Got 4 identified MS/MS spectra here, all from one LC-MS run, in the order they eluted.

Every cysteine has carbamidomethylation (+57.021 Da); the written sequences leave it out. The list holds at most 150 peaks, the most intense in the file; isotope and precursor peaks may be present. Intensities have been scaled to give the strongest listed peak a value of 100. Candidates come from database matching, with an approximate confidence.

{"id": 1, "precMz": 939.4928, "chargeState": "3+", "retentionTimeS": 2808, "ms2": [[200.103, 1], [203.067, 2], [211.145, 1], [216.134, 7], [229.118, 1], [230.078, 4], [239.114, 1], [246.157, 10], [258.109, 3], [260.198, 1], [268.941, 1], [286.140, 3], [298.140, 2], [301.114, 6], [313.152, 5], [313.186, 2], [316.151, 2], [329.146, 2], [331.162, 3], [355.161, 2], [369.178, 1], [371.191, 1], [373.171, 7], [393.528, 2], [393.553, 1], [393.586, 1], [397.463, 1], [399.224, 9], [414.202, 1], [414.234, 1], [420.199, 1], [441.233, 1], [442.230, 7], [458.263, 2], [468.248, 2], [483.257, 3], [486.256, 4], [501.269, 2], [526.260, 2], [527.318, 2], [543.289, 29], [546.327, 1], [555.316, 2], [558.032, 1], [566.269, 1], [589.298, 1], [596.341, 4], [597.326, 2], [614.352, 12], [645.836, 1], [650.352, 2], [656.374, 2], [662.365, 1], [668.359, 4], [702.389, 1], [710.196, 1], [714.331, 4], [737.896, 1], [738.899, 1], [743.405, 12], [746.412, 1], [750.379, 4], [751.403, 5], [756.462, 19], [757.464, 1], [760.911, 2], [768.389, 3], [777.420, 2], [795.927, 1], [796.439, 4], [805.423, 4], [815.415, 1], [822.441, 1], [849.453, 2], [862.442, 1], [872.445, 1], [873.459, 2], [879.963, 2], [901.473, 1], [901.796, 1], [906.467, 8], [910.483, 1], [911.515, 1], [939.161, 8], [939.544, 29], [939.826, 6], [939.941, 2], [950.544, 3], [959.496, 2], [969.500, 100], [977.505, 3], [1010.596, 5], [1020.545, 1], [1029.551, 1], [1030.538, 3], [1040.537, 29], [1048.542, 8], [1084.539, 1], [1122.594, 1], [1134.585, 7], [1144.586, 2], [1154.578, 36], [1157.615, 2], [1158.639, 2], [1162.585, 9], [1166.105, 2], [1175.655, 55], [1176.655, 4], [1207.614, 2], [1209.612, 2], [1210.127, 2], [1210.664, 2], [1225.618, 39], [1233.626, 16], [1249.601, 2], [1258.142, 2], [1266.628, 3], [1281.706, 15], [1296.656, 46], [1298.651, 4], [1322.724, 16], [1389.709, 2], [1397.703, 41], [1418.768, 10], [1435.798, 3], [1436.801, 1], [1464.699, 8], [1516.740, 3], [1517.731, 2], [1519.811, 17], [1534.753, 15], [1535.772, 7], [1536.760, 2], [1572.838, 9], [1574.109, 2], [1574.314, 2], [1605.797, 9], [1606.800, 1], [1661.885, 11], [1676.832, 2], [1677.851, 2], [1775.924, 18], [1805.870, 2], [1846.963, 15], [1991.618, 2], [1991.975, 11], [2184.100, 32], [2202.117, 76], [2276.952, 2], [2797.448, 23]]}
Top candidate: IGIDSKPLSVEAAHTAANAPESIPAEAR picked at isotope +1
Reliability: very strong
Mods: none | Molecular formula: C121H199N35O42 | Neutral mass: 2815.457 Da (M+1 peak)
Fragment matches: 246.157 [y2], 543.289 [y5], 656.374 [y6], 743.405 [y7], 872.445 [y8], 969.500 [y9], 1040.537 [y10], 1154.578 [y11], 1225.618 [y12], 1296.656 [y13], 1397.703 [y14], 1534.753 [y15], 1605.797 [y16], 1676.832 [y17], 1805.870 [y18], 1991.975 [y20], 2202.117 [y22], 1266.628 [y25²⁺], 399.224 [b4], 486.256 [b5], 614.352 [b6], 911.515 [b9], 1010.596 [b10], 1210.664 [b12], 1281.706 [b13], 1418.768 [b14], 1519.811 [b15], 795.927 [b16²⁺], 1661.885 [b17], 1775.924 [b18], 1846.963 [b19], 526.260 [y5-NH3], 1207.614 [y12-H2O], 1516.740 [y15-H2O], 2184.100 [y22-H2O], 468.248 [b5-H2O], 596.341 [b6-H2O], 597.326 [b6-NH3], 1122.594 [b11-NH3], 751.403 [b15-H2O²⁺], 1572.838 [b16-H2O], 822.441 [b17-H2O²⁺], 879.963 [b18-NH3²⁺], 458.263 [a5], 939.161 [precursor³⁺], 203.067 [DS internal], 211.145 [PL internal], 216.134 [SK internal], 229.118 [ID internal], 239.114 [HT internal], 286.140 [GID internal], 298.140 [APE internal], 313.152 [DSK-H2O internal], 313.186 [SKP internal], 316.151 [IDS internal], 331.162 [DSK internal], 369.178 [PAEA internal], 371.191 [VEAA internal], 373.171 [GIDS internal], 1517.731 [y15-H2O 13C], 1606.800 [y16 13C]

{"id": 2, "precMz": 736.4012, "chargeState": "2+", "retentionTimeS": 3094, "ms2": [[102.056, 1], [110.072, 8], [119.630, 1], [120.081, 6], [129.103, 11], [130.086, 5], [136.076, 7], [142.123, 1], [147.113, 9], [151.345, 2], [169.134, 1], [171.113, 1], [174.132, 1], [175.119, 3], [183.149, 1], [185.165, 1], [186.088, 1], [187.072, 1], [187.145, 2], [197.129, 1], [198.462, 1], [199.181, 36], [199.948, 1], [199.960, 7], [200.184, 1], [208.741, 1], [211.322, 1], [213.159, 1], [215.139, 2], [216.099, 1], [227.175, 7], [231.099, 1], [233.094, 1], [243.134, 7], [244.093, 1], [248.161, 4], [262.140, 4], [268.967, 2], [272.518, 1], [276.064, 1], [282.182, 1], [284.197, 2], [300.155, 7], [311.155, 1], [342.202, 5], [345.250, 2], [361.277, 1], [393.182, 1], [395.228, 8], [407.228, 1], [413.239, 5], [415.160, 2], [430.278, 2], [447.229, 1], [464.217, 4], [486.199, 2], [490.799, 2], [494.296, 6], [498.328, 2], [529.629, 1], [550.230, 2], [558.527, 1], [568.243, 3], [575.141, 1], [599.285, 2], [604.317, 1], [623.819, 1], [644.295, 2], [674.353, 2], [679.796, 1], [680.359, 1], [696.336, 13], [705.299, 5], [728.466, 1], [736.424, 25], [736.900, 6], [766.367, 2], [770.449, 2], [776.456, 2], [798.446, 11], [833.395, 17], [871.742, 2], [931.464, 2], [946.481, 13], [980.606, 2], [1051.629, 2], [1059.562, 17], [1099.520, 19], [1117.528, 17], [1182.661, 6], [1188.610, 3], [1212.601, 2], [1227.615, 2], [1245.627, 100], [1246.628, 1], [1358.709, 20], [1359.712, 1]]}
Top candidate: IIGELIHPIAMDK, carrying a sodium ion in place of a proton (+21.982 Da) at an undetermined site
Reliability: strong
Neutral mass: 1470.788 Da
Fragment matches: 147.113 [y1], 415.160 [y3], 486.199 [y4], 599.285 [y5], 696.336 [y6], 833.395 [y7], 946.481 [y8], 1059.562 [y9], 1188.610 [y10], 1245.627 [y11], 1358.709 [y12], 227.175 [b2], 284.197 [b3], 413.239 [b4], 129.103 [y1-H2O], 130.086 [y1-NH3], 1227.615 [y11-H2O], 395.228 [b4-H2O], 199.181 [a2], 171.113 [IG internal], 187.072 [GE internal], 215.139 [EL-CO internal], 243.134 [EL internal], 282.182 [PIA internal], 300.155 [IGE internal], 550.230 [PIAMD[Cation:Na] internal], 102.056 [imm E], 110.072 [imm H], 200.184 [a2 13C], 1246.628 [y11 13C], 1359.712 [y12 13C]

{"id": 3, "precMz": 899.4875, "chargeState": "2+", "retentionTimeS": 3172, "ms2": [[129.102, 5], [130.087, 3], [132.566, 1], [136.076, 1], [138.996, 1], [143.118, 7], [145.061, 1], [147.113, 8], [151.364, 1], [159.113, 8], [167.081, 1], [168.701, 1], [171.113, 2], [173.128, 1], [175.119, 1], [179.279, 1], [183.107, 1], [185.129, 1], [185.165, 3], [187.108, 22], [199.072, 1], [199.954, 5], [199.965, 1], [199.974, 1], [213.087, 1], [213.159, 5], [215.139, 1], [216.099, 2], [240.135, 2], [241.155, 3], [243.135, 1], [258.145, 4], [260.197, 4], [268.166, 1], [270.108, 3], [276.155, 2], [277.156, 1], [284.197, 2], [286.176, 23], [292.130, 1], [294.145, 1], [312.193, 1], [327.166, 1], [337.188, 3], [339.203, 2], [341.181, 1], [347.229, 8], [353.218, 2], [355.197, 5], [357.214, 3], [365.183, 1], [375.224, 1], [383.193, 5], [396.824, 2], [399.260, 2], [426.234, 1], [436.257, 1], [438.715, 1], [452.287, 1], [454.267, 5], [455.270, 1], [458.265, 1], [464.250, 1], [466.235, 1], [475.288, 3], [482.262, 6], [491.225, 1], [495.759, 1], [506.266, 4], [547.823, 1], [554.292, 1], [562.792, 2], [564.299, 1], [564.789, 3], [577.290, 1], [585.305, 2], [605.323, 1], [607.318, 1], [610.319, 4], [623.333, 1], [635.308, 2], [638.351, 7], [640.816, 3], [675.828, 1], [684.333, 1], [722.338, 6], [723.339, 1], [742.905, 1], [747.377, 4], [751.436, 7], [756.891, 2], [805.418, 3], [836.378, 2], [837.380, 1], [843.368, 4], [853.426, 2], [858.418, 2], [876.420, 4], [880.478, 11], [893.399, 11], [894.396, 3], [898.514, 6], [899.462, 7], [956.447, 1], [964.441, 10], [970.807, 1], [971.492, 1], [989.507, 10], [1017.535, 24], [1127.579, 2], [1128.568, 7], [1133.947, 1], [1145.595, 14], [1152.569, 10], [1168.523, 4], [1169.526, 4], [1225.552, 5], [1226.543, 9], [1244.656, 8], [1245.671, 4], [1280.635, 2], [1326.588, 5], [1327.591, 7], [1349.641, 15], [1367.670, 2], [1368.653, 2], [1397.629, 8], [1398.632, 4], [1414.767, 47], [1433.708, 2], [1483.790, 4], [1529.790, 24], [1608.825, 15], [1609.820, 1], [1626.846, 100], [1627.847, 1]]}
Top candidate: AVPN[Deamidated]GLVQHELYQSLK picked at isotope +1
Reliability: strong
Mods: deamidation on N4 | Molecular formula: C81H129N21O25 | Neutral mass: 1796.960 Da (M+1 peak)
Fragment matches: 147.113 [y1], 260.197 [y2], 347.229 [y3], 475.288 [y4], 638.351 [y5], 751.436 [y6], 880.478 [y7], 1017.535 [y8], 1145.595 [y9], 1244.656 [y10], 1414.767 [y12], 1529.790 [y13], 1626.846 [y14], 171.113 [b2], 268.166 [b3], 383.193 [b4], 129.102 [y1-H2O], 130.087 [y1-NH3], 458.265 [y4-NH3], 1127.579 [y9-H2O], 1128.568 [y9-NH3], 564.299 [y9-H2O²⁺], 564.789 [y9-NH3²⁺], 756.891 [y13-NH3²⁺], 1608.825 [y14-H2O], 805.418 [y14-NH3²⁺], 365.183 [b4-H2O], 1433.708 [b13-NH3], 143.118 [a2], 355.197 [a4], 185.165 [LV-CO internal], 213.087 [PN[Deamidated] internal], 213.159 [LV internal], 215.139 [EL-CO internal], 216.099 [QS internal], 243.135 [EL internal], 270.108 [PN[Deamidated]G internal], 277.156 [LY internal], 292.130 [YQ internal], 482.262 [PN[Deamidated]GLV internal], 610.319 [PN[Deamidated]GLVQ internal], 136.076 [imm Y], 1609.820 [y14-H2O 13C], 1627.847 [y14 13C]

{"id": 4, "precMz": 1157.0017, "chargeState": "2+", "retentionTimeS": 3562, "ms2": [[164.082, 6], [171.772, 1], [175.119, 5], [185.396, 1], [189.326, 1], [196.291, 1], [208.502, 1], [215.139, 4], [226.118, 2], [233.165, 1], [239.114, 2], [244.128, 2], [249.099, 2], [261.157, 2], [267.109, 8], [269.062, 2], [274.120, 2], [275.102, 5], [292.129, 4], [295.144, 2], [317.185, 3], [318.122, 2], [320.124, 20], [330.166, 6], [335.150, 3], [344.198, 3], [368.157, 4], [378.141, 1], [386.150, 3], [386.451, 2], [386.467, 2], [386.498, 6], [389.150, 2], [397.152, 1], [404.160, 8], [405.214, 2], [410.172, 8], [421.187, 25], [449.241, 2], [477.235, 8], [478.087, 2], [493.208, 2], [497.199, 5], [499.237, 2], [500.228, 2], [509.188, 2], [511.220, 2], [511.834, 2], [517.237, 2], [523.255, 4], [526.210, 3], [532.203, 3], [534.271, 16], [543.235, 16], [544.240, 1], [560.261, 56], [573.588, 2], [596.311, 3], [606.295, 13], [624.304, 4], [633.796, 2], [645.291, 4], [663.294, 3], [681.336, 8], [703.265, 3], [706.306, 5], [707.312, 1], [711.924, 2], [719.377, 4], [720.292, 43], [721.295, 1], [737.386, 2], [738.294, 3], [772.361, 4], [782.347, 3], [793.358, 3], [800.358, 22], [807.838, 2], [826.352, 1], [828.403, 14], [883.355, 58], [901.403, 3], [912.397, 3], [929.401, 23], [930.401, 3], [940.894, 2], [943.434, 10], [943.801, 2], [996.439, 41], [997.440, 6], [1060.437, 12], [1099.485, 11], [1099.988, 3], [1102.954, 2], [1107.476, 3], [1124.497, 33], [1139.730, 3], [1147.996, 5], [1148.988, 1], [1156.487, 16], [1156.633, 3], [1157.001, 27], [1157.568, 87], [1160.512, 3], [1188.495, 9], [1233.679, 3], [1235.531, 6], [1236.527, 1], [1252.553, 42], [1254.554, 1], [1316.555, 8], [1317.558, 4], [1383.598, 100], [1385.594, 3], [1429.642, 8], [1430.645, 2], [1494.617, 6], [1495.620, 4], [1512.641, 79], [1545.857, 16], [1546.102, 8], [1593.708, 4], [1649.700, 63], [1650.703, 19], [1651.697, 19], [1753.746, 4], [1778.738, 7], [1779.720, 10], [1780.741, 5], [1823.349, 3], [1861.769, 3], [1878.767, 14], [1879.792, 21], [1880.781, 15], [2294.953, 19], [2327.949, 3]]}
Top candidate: N[Deamidated]GFITEHEMQQLYCPQCR picked at isotope +1
Reliability: strong
Mods: deamidation on N1 | Molecular formula: C97H146N28O32S3 | Neutral mass: 2311.989 Da (M+1 peak)
Fragment matches: 175.119 [y1], 335.150 [y2], 560.261 [y4], 720.292 [y5], 883.355 [y6], 996.439 [y7], 1124.497 [y8], 1252.553 [y9], 1383.598 [y10], 1512.641 [y11], 1649.700 [y12], 1778.738 [y13], 1879.792 [y14], 320.124 [b3], 663.294 [b6], 800.358 [b7], 929.401 [b8], 1060.437 [b9], 1188.495 [b10], 1316.555 [b11], 1429.642 [b12], 318.122 [y2-NH3], 543.235 [y4-NH3], 703.265 [y5-NH3], 1107.476 [y8-NH3], 1235.531 [y9-NH3], 1494.617 [y11-H2O], 1861.769 [y14-H2O], 645.291 [b6-H2O], 782.347 [b7-H2O], 292.129 [a3], 772.361 [a7], 901.403 [a8], 1160.512 [a10], 1147.996 [precursor-NH3²⁺], 215.139 [IT internal], 226.118 [PQ internal], 239.114 [EH-CO internal], 249.099 [EH-H2O internal], 267.109 [EH internal], 368.157 [TEH internal], 386.150 [CPQ internal], 389.150 [EMQ internal], 405.214 [QLY internal], 497.199 [TEHE internal], 526.210 [HEMQ internal], 544.240 [y4-NH3 13C], 721.295 [y5 13C], 930.401 [b8 13C], 997.440 [y7 13C], 1236.527 [y9-NH3 13C], 1317.558 [b11 13C], 1430.645 [b12 13C], 1495.620 [y11-H2O 13C], 1650.703 [y12 13C], 1651.697 [y12 13C2], 1880.781 [y14 13C]

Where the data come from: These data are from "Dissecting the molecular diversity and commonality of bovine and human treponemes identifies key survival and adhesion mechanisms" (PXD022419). The sample: organism: Treponema phagedenis; material: cell pellet. Protein digestion was performed with trypsin. Spectra from Q Exactive.